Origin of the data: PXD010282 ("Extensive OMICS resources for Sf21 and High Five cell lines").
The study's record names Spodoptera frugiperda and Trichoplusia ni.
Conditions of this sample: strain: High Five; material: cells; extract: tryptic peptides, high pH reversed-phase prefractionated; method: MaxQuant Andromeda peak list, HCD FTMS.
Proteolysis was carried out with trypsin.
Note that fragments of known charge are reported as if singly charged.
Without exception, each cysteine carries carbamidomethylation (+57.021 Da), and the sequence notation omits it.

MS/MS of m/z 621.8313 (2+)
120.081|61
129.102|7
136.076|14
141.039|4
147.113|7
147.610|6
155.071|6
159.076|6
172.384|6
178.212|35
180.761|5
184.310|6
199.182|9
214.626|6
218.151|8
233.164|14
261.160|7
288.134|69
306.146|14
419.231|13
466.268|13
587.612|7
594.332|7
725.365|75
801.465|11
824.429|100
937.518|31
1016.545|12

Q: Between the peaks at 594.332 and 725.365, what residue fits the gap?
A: A residue mass of 131.040, that of methionine (M), matches the observed gap of 131.033.

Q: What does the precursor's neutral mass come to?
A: 1241.648 Da, obtained as 2 × (m/z − 1.00728).

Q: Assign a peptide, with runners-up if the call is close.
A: GTFLVMQTFAK
ID confidence: 0.99

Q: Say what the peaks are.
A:
m/z 120.081: imm(F)
m/z 129.102: y1-H2O
m/z 147.113: y1
m/z 159.076: b2
m/z 218.151: y2
m/z 233.164: FL-CO internal
m/z 261.160: FL internal
m/z 288.134: b3-H2O
m/z 306.146: b3
m/z 419.231: b4
m/z 466.268: y4
m/z 594.332: y5
m/z 725.365: y6
m/z 824.429: y7
m/z 937.518: y8

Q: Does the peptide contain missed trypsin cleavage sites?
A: No missed sites.